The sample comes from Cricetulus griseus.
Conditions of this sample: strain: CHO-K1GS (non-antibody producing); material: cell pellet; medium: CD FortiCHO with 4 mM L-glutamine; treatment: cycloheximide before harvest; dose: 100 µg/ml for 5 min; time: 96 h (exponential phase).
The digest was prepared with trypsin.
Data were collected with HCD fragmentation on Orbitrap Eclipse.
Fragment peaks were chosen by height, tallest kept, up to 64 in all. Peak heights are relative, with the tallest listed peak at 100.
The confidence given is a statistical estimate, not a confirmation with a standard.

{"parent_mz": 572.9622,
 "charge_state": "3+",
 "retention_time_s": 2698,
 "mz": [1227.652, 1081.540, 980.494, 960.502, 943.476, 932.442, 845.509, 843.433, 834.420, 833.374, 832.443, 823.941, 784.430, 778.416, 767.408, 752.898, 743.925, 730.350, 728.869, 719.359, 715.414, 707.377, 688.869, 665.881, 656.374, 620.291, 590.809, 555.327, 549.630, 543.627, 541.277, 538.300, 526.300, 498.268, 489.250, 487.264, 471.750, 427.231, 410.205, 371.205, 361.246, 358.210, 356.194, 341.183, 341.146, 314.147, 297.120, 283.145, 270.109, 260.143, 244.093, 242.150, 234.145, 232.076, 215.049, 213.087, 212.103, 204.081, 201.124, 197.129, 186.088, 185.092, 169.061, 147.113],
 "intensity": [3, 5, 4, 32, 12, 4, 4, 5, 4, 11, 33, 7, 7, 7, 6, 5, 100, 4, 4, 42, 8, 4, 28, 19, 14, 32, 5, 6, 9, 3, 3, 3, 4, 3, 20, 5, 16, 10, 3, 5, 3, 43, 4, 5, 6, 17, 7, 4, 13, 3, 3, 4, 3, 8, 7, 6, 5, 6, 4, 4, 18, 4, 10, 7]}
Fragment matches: 487.264 -> y5 | 730.350 -> y7 +QD | 843.433 -> y8 +L | 980.494 -> y9 +H | 1081.540 -> y10 +T | 541.277 -> y10^2+ | 590.809 -> y11^2+ +V | 688.869 -> y13^2+ +PV | 752.898 -> y15^2+ +GA | 213.087 -> b2 +DP | 270.109 -> b3 +G | 341.146 -> b4 +A | 185.092 -> a2
Leading candidate: DPGAPVVTHLQDSPAGR
Chance of being right: 99%
Modifications: none
Chemical formula: C73H117N23O25
Calculated monoisotopic mass: 1715.8591 Da
Share of listed intensity explained: 13%
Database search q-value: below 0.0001
Residues the ladder does not order: D1-P2, P5-V6, Q11-D12, S13-R17
Probable co-eluting peptide: GQQLVMMPNK, 2+, precursor 573.30. Ions: 147.113 -> y1 | 186.088 -> b2 | 314.147 -> b3 | 358.210 -> y3 | 427.231 -> b4 | 489.250 -> y4 | 526.300 -> b5 | 620.291 -> y5 | 719.359 -> y6 | 832.443 -> y7 | 960.502 -> y8